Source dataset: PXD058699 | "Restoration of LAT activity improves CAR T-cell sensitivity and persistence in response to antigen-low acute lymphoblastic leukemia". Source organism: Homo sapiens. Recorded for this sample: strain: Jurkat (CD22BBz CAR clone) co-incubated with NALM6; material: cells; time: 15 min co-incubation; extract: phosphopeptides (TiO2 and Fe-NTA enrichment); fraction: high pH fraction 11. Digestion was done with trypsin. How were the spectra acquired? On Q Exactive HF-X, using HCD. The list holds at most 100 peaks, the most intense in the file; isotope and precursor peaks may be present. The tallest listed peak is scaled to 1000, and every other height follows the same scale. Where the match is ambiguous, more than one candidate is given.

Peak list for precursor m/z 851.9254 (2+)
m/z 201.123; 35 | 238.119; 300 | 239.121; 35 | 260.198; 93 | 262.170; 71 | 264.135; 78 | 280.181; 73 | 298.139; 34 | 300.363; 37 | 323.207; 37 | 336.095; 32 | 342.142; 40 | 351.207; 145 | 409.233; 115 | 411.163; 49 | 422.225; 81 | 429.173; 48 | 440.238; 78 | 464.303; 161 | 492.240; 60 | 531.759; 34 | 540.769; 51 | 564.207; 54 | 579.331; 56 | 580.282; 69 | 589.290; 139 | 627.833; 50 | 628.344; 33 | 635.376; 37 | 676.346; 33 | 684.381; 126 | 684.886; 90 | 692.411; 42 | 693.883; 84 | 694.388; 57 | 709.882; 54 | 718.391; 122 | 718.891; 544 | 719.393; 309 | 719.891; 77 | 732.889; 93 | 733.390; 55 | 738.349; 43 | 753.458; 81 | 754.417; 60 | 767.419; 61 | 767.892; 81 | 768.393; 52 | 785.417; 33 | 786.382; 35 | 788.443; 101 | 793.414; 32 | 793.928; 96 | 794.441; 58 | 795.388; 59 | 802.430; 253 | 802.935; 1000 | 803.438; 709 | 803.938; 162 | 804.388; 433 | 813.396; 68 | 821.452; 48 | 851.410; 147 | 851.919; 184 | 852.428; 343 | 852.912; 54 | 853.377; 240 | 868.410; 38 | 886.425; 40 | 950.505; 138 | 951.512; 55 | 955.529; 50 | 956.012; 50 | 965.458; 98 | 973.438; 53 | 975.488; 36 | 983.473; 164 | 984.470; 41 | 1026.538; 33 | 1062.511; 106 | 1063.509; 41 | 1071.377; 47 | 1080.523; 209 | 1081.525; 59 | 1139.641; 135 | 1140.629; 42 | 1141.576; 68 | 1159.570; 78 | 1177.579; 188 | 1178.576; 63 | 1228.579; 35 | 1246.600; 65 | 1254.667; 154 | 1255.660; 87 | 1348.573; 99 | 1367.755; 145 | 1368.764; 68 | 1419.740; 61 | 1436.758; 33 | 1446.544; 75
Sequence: APS(+79.97)IDGK(+4.03)EELDLAEK(+4.03)
Certainty: 99%
Alternative assignments: none found
Molecular formula: C69H108[2H]8N17O30P; Error: +2.9 ppm; Share of listed intensity explained: 51%; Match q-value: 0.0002; Source protein: Bromodomain-containing protein 8 (BRD8, Q9H0E9); Residues: 385-399; Protein's organism: Homo sapiens; Measured neutral mass: 1701.836 Da; Residues whose order the peaks leave open: A1-S3, G6-K7, L12-A13, E14-K15
Matched peaks: 802.94 precursor-H3PO4++, 803.44 precursor-H3PO4++ isotope, 718.89 y13-H3PO4++, 852.43 precursor++ isotope, 719.39 y13-H3PO4++ isotope, 238.12 b3-H3PO4, 851.92 precursor++, 803.94 precursor-H3PO4++ 2nd isotope, 464.30 y4, 1254.67 y11, 1367.76 y12, 351.21 b4-H3PO4, 950.51 y8, 1139.64 y10, 684.38 y12++, 684.89 y12++ isotope, 1255.66 y11 isotope, 719.89 y13-H3PO4++ 2nd isotope, 280.18 y2, 262.17 y2-H2O, 1368.76 y12 isotope, 1141.58 b11-H3PO4, 767.42 y14-H3PO4++, 579.33 y5, 951.51 y8 isotope, 564.21 b5, 627.83 y11++, 821.45 y7, 692.41 y6, 239.12 b3-H3PO4 isotope, 1026.54 b10-H3PO4, 1436.76 y13-H3PO4, 336.10 b3